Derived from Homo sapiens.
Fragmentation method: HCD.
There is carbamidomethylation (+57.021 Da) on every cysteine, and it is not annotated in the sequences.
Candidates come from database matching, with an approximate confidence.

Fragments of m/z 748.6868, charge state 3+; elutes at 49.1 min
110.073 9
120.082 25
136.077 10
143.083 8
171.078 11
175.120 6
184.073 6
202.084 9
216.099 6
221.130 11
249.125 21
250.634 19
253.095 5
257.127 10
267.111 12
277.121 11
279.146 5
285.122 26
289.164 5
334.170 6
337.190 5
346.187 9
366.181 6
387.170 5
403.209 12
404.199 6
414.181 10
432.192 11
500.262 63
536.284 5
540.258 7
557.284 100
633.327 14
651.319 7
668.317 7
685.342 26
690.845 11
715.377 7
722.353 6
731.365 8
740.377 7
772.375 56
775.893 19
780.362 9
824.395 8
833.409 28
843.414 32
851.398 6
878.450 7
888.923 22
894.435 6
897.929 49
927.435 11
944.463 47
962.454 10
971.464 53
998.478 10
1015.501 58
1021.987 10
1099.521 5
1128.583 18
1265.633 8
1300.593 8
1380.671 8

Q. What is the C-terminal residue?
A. Residue: arginine (R).

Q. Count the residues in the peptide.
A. It has 24 residues.

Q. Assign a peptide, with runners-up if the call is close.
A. GGSTFEDAVDHLATASQGPGGGGR [99%]

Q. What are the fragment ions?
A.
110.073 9 Imm-H
120.082 25 Imm-F
136.077 10 n/a
143.083 8 n/a
171.078 11 n/a
175.120 6 y1+
184.073 6 b3-H2O+
202.084 9 b3+
216.099 6 SQ internal
221.130 11 TF-CO internal
249.125 21 TF internal
250.634 19 y6++
253.095 5 DH internal
257.127 10 n/a
267.111 12 n/a
277.121 11 FE internal
279.146 5 y7++
285.122 26 b4-H2O+
289.164 5 y3+
334.170 6 n/a
337.190 5 n/a
346.187 9 y4+
366.181 6 DHL internal
387.170 5 n/a
403.209 12 y5+
404.199 6 n/a
414.181 10 n/a
432.192 11 b5-H2O+
500.262 63 y6+
536.284 5 n/a
540.258 7 y7-NH3+
557.284 100 y7+
633.327 14 y14++
651.319 7 n/a
668.317 7 y8-NH3+
685.342 26 y8+
690.845 11 y15++
715.377 7 n/a
722.353 6 n/a
731.365 8 y16-H2O++
740.377 7 y16++
772.375 56 y9+
775.893 19 y17++
780.362 9 b16++
824.395 8 y18-H2O++
833.409 28 y18++
843.414 32 y10+
851.398 6 n/a
878.450 7 n/a
888.923 22 y19-H2O++
894.435 6 n/a
897.929 49 y19++
927.435 11 y11-NH3+
944.463 47 y11+
962.454 10 y20-H2O++
971.464 53 y20++
998.478 10 y12-NH3+
1015.501 58 y12+
1021.987 10 y21++
1099.521 5 n/a
1128.583 18 y13+
1265.633 8 n/a
1300.593 8 b13+
1380.671 8 y15+

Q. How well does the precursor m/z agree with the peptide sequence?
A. The calculated m/z is 748.6807, so the error is +8.1 ppm.

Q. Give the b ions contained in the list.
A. b3, b13 and b16.

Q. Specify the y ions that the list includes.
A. y1, y3, y4, y5, y6, y7, y8, y9, y10, y11, y12, y13, y14, y15, y16, y17, y18, y19, y20 and y21.